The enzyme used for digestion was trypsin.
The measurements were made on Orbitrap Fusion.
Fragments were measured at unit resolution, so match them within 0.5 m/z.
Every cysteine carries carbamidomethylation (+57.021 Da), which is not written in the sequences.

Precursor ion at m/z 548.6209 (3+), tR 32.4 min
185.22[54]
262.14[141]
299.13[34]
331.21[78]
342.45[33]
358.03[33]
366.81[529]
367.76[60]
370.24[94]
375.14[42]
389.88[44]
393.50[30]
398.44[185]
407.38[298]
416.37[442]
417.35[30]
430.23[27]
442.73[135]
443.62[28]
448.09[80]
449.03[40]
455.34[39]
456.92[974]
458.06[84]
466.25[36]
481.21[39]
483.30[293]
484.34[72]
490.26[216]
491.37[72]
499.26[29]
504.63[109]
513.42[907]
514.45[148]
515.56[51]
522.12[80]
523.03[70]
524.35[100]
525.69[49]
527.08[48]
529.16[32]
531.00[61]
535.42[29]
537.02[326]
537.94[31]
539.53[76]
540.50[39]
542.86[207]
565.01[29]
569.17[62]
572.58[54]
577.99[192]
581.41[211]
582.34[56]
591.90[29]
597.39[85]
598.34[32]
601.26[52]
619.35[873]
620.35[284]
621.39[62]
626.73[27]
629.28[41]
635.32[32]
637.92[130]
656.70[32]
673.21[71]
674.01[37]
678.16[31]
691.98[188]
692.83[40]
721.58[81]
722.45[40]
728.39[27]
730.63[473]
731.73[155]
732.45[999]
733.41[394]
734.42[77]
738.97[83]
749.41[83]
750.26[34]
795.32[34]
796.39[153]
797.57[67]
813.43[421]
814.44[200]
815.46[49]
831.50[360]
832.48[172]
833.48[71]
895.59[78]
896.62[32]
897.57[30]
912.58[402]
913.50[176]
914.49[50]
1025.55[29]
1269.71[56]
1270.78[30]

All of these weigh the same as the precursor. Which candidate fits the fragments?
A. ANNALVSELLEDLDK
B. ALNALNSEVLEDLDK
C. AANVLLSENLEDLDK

The answer is ALNALNSEVLEDLDK, option B. Counting the matched b and y ions gives 12 for A, 23 for B and 10 for C.

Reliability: 99%
Fragment matches:
  732.45 y6
  456.92 b9^2+
  513.42 b10^2+
  619.35 y5
  366.81 y6^2+
  730.63 y13^2+
  416.37 y7^2+
  813.43 b8
  912.58 b9
  733.41 y6 M+1
  831.50 y7
  407.38 b8^2+ or y7-18^2+
  483.30 b5
  620.35 y5 M+1
  490.26 y4
  581.41 y10^2+
  542.86 precursor-18^3+
  814.44 b8 M+1
  577.99 b11^2+
  691.98 b13^2+
  398.44 b8-18^2+
  913.50 b9 M+1
  832.48 y7 M+1
  796.39 b8-17
  262.14 y2
  637.92 y11^2+
  524.35 y9^2+
  370.24 b4
  597.39 b6
  749.41 b14^2+
  721.58 y13-18^2+
  491.37 y4 M+1
  484.34 b5 M+1
  797.57 b8-17 M+1
  1269.71 b12
  185.22 b2
  299.13 b3
  635.32 b12^2+
  598.34 b6 M+1
  1270.78 b12 M+1
  1025.55 b10